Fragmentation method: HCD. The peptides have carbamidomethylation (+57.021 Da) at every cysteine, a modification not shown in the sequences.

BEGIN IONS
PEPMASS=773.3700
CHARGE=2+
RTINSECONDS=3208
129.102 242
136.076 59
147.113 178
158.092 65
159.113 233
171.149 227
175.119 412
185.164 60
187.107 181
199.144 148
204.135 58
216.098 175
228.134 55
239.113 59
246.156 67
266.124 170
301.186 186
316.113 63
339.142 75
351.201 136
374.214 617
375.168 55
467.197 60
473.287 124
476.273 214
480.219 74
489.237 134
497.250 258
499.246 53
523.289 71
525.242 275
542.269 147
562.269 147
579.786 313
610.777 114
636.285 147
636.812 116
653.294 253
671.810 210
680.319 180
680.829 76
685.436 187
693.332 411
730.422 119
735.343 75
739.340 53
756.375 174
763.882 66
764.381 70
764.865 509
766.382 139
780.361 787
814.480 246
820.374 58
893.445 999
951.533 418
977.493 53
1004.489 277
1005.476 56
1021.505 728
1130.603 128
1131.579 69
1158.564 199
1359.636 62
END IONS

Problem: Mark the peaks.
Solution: 175.119 y1 +R, 246.156 y2 +A, 374.214 y3 +Q, 489.237 y4 +D, 693.332 y6 +GF, 780.361 y7 +S, 893.445 y8 +L, 1021.505 y9 +Q, 1158.564 y10 +H, 579.786 y10(2+), 636.812 y11(2+) +N, 1359.636 y12 +S, 680.319 y12(2+), 187.107 b2 +SV, 525.242 b5 +SNH, 653.294 b6 +Q, 766.382 b7 +L, 158.092 y1-17, 671.810 y12-17(2+), 159.113 a2, 497.250 a5, 764.865 parent-17(2+), 266.124 int HQ, 339.142 int SNH, 467.197 int SNHQ

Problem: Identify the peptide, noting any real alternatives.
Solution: SVSNHQLSGFDQAR
Assignment confidence: high, 99%
Alternatives: none found

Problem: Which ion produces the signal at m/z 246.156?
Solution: The ion observed at m/z 246.156 is y2. It represents the last 2 residues (AR), charge 1+.

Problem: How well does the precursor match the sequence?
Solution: Taking 773.3739 as the calculated m/z, the error equals -5.0 ppm.

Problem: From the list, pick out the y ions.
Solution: y1, y2, y3, y4, y6, y7, y8, y9, y10, y11 and y12.